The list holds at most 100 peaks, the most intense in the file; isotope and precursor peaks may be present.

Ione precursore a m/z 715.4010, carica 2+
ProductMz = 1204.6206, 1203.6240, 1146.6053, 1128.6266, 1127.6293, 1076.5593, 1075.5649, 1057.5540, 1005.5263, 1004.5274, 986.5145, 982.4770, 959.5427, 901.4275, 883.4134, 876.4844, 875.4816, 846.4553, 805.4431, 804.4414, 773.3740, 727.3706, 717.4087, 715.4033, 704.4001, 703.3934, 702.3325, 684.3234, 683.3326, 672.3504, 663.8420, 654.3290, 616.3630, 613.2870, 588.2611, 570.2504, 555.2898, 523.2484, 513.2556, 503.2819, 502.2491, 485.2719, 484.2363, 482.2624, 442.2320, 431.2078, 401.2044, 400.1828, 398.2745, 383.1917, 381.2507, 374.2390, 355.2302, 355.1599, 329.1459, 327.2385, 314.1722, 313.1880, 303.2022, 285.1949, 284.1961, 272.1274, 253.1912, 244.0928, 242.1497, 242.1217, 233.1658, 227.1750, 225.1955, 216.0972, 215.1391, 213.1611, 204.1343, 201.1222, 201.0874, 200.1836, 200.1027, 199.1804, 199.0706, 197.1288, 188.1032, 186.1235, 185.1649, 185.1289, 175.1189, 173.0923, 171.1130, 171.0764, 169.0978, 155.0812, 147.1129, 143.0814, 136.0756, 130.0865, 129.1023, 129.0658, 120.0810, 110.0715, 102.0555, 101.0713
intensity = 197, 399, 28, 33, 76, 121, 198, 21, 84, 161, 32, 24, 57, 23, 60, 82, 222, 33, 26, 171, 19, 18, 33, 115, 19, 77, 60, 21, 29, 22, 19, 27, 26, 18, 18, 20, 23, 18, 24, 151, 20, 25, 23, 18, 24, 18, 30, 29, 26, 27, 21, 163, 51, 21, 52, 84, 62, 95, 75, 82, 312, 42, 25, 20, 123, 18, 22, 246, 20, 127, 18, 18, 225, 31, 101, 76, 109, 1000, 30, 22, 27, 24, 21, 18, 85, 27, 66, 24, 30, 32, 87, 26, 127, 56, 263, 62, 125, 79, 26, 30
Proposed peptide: LIGAAEATSIEAVGK, 0.99
Molecular formula: C62H108N16O22
Monoisotopic mass: 1428.7824 Da
Precursor error: +3.5 ppm
Bond coverage: 13 of 14
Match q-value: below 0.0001
Source protein: Band 7 domain-containing protein (DPMN_008457, A0A9D4RZP2)
Residues: 321-335
Measured neutral mass: 1428.787 Da
Residues the ladder does not order: none
Fragment annotation: {"101.0713": "internal-GA-CO", "102.0555": "imm E", "129.0658": "internal-GA", "129.1023": "y1-H2O", "130.0865": "y1-NH3", "143.0814": "internal-AA", "147.1129": "y1", "155.0812": "internal-AT-H2O", "171.1130": "internal-IG", "173.0923": "internal-AT", "186.1235": "y2-H2O", "199.1804": "a2", "200.1027": "internal-GAA", "200.1836": "a2 isotope", "201.0874": "internal-AE", "201.1222": "internal-SI", "204.1343": "y2", "227.1750": "b2", "242.1497": "internal-IGA", "284.1961": "b3", "303.2022": "y3", "313.1880": "internal-IGAA", "314.1722": "internal-IEA", "327.2385": "a4", "329.1459": "internal-GAAE", "355.2302": "b4", "374.2390": "y4", "401.2044": "internal-SIEA", "485.2719": "y5-H2O", "503.2819": "y5", "616.3630": "y6", "703.3934": "y7", "704.4001": "y7 isotope", "804.4414": "y8", "805.4431": "y8 isotope", "875.4816": "y9", "876.4844": "y9 isotope", "986.5145": "y10-H2O", "1004.5274": "y10", "1005.5263": "y10 isotope", "1057.5540": "y11-H2O", "1075.5649": "y11", "1076.5593": "y11 isotope", "1146.6053": "y12", "1203.6240": "y13", "1204.6206": "y13 isotope"}

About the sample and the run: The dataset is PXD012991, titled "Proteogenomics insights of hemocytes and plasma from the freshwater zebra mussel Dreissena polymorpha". Origin (species): Dreissena polymorpha. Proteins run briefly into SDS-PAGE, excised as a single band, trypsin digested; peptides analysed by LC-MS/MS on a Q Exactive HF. Protease for the digest: trypsin.